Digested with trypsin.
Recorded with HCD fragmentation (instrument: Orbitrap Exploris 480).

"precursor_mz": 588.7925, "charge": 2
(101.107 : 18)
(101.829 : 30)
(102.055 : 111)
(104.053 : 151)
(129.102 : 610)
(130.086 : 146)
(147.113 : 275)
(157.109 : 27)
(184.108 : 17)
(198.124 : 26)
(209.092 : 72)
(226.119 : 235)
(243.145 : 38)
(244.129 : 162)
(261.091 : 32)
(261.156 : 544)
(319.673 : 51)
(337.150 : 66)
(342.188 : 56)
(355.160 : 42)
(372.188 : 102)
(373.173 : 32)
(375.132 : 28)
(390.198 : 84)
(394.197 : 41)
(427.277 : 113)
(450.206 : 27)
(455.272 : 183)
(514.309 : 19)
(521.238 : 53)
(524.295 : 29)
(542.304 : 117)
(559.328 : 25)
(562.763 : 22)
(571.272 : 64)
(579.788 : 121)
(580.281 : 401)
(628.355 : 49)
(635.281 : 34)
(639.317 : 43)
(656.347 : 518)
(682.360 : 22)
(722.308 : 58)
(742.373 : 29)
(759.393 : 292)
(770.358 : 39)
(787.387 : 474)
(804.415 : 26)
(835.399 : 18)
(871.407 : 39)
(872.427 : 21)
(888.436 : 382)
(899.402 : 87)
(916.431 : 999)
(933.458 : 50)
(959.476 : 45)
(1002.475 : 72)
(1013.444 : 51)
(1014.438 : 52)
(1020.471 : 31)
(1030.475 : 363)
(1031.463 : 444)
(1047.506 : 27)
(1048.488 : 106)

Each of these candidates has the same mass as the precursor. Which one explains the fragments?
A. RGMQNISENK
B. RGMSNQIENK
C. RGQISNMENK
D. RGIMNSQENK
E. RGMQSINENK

C, i.e. RGQISNMENK.

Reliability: confident
Annotation: y1 +K = 147.11, y2 +N = 261.16, y3 +E = 390.20, y4 +M = 521.24, y5 +N = 635.28, y6 +S = 722.31, y7 +I = 835.40, y9 +GQ = 1020.47, b3 +RGQ = 342.19, b4 +I = 455.27, b5 +S = 542.30, b6 +N = 656.35, b7 +M = 787.39, b7²⁺ = 394.20, b8 +E = 916.43, b9 +N = 1030.48, y1-H2O = 129.10, y1-NH3 = 130.09, y2-H2O = 243.15, y2-NH3 = 244.13, y3-H2O = 372.19, y3-NH3 = 373.17, y9-H2O = 1002.48, b5-H2O = 524.30, b6-NH3 = 639.32, b6-H2O²⁺ = 319.67, b7-NH3 = 770.36, b8-NH3 = 899.40, b8-NH3²⁺ = 450.21, b9-NH3 = 1013.44, a4 = 427.28, a5 = 514.31, a6 = 628.36, a7 = 759.39, a8 = 888.44, precursor-H2O²⁺ = 579.79, precursor-NH3²⁺ = 580.28, int. ME = 261.09, int. NME = 375.13, Imm-K = 101.11, Imm-E = 102.06, Imm-M = 104.05